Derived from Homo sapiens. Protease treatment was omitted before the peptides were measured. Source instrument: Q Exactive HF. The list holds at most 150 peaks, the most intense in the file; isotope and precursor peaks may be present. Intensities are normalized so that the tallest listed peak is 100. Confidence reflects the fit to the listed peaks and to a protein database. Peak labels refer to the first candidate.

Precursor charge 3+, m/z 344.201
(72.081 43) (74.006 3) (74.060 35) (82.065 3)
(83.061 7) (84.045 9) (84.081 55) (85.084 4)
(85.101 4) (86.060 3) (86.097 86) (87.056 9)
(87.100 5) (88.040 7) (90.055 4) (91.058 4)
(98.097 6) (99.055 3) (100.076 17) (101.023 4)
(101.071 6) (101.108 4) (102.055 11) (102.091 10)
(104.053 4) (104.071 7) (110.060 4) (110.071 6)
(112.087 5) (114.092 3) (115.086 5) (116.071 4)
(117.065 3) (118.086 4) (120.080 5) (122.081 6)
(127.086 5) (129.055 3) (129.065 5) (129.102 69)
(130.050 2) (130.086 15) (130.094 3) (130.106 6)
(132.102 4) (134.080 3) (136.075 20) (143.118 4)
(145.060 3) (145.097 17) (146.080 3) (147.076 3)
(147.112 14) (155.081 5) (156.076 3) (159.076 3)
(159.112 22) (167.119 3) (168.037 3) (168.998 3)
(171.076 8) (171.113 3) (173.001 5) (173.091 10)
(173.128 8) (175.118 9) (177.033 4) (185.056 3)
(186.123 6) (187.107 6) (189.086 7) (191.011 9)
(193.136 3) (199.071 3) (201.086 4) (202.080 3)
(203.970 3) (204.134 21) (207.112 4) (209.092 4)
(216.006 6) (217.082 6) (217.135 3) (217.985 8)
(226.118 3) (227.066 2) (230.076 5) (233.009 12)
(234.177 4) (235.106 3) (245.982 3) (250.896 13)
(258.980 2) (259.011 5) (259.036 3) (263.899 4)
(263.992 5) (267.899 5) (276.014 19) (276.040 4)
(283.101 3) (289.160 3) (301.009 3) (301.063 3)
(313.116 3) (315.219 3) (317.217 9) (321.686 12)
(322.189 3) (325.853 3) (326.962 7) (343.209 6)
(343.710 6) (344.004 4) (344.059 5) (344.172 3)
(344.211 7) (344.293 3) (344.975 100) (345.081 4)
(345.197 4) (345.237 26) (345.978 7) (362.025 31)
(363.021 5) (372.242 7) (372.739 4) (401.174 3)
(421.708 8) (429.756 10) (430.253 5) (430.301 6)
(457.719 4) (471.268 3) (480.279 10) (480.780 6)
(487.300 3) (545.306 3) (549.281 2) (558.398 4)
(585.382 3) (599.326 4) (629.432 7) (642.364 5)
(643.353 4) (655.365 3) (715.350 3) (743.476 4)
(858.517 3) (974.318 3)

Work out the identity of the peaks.
  147.112 y1
  74.060 y1(2+)
  204.134 y2
  317.217 y3
  159.112 y3(2+)
  430.301 y4
  558.398 y5
  629.432 y6
  315.219 y6(2+)
  743.476 y7
  372.242 y7(2+)
  429.756 y8(2+)
  480.279 y9(2+)
  173.091 b2
  129.102 y1-18
  130.086 y1-17
  186.123 y2-18
  187.107 y2-17
  471.268 y9-18(2+)
  155.081 b2-18
  145.097 a2
  84.081 immonium K-17
  86.097 immonium L/I
  87.056 immonium N
  88.040 immonium D
  101.108 immonium K
  85.084 immonium K-17+i
  87.100 immonium L/I+i
  430.253 y8(2+)+i
  480.780 y9(2+)+i

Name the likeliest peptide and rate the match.
ATDNAKIIGK (99%)

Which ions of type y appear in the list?
y1, y2, y3, y4, y5, y6, y7, y8 and y9.